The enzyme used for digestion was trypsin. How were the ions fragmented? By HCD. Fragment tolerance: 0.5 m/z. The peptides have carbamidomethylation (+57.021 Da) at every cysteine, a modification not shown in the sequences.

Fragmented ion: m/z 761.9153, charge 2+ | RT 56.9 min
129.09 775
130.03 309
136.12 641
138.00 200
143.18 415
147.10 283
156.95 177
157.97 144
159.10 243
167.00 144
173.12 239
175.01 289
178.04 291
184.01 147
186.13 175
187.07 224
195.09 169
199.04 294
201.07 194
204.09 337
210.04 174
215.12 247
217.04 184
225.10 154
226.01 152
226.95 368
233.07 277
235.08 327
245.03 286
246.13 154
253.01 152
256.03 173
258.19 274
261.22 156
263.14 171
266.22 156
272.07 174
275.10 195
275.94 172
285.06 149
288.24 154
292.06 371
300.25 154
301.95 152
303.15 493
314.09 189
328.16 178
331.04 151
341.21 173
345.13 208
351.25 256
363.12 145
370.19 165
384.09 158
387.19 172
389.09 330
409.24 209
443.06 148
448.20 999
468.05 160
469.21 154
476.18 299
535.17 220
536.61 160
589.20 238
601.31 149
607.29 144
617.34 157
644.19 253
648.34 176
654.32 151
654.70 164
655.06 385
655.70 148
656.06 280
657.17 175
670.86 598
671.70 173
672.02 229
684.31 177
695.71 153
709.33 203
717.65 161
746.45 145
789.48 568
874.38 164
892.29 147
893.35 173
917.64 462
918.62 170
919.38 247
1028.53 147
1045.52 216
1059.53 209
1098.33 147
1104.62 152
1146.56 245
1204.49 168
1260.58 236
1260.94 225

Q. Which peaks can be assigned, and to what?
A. y_1 +R = 175.01, y_4 +TLS = 476.18, y_7 +SLL = 789.48, y_9 +GA = 917.64, y_10 +Q = 1045.52, y_11 +T = 1146.56, y_12 +N = 1260.58, b_2 +YV = 263.14, a_2 = 235.08, b_2-18 or y_2-17 = 245.03, b_5-17 or y_5 = 589.20, y_9 13C = 918.62

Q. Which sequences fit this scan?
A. YVNTQGASLLTLSR, 0.99